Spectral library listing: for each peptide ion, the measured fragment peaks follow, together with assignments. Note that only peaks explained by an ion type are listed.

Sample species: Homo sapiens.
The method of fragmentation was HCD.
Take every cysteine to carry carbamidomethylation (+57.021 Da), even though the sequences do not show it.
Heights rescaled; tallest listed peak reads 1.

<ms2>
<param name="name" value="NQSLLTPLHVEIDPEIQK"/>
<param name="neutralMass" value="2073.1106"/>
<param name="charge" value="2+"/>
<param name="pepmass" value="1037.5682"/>
<peaks>
<p mz="129.103" intensity="0.06" assignment="y_1-H2O"/>
<p mz="226.083" intensity="0.08" assignment="b_2-NH3"/>
<p mz="227.103" intensity="0.10" assignment="internal-PE"/>
<p mz="243.109" intensity="0.31" assignment="b_2"/>
<p mz="257.161" intensity="0.13" assignment="y_2-H2O"/>
<p mz="258.145" intensity="0.18" assignment="y_2-NH3"/>
<p mz="275.172" intensity="0.16" assignment="y_2"/>
<p mz="312.131" intensity="0.22" assignment="b_3-H2O"/>
<p mz="330.142" intensity="0.16" assignment="b_3"/>
<p mz="340.188" intensity="0.06" assignment="internal-PEI"/>
<p mz="388.256" intensity="0.15" assignment="y_3"/>
<p mz="425.215" intensity="0.28" assignment="b_4-H2O"/>
<p mz="443.226" intensity="0.10" assignment="b_4"/>
<p mz="468.246" intensity="0.09" assignment="internal-PEIQ"/>
<p mz="556.309" intensity="0.07" assignment="b_5"/>
<p mz="614.351" intensity="1.00" assignment="y_5"/>
<p mz="657.358" intensity="0.08" assignment="b_6"/>
<p mz="729.379" intensity="0.08" assignment="y_6"/>
<p mz="971.506" intensity="0.11" assignment="y_8"/>
<p mz="1004.555" intensity="0.07" assignment="b_9"/>
<p mz="1029.056" intensity="0.07" assignment="prec-NH3^2+"/>
<p mz="1070.577" intensity="0.10" assignment="y_9"/>
<p mz="1103.623" intensity="0.08" assignment="b_10"/>
<p mz="1207.634" intensity="0.11" assignment="y_10"/>
<p mz="1232.666" intensity="0.07" assignment="b_11"/>
<p mz="1345.750" intensity="0.07" assignment="b_12"/>
<p mz="1417.773" intensity="0.48" assignment="y_12"/>
<p mz="1443.756" intensity="0.08" assignment="b_13-NH3"/>
<p mz="1460.778" intensity="0.40" assignment="b_13"/>
<p mz="1518.822" intensity="0.16" assignment="y_13"/>
<p mz="1631.901" intensity="0.08" assignment="y_14"/>
<p mz="1686.877" intensity="0.06" assignment="b_15"/>
</peaks>
</ms2>
Estimated confidence: 0.99